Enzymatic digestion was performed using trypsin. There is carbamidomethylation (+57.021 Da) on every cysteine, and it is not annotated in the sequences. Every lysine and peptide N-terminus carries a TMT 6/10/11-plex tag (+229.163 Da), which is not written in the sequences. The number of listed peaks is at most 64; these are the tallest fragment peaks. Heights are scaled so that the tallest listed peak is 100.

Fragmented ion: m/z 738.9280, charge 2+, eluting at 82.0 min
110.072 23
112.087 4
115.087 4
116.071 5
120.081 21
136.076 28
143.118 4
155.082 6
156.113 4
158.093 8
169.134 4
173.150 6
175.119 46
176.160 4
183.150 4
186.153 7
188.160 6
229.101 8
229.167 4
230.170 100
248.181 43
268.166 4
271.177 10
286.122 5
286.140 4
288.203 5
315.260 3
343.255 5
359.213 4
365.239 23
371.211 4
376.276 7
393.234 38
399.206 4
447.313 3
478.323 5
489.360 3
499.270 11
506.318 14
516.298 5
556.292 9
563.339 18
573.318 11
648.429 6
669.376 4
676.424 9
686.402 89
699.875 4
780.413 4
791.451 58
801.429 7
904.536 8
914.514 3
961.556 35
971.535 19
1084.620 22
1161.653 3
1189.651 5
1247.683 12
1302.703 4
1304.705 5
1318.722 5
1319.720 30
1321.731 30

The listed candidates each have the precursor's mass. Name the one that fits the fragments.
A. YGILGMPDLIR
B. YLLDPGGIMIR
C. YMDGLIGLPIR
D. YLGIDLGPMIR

D, which is YLGIDLGPMIR.

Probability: 99%
Fragment matches: y1 (175.12); y2 (288.20); y4 (516.30); y5 (573.32); y6 (686.40); y7 (801.43); y8 (914.51); y9 (971.54); y10 (1084.62); b1 (393.23); b2 (506.32); b3 (563.34); b4 (676.42); b5 (791.45); b6 (904.54); b7 (961.56); b9 (1189.65); y1-17 (158.09); y2-17 (271.18); y4-17 (499.27); y5-17 (556.29); y6-17 (669.38); a1 (365.24); a2 (478.32); a4 (648.43); a9 (1161.65); internal-GP (155.08); internal-PM (229.10); internal-LGP (268.17); internal-GPM (286.12); internal-GID (286.14); internal-LGPM (399.21); imm. R-17 (112.09); imm. Y (136.08); intact tag (230.17)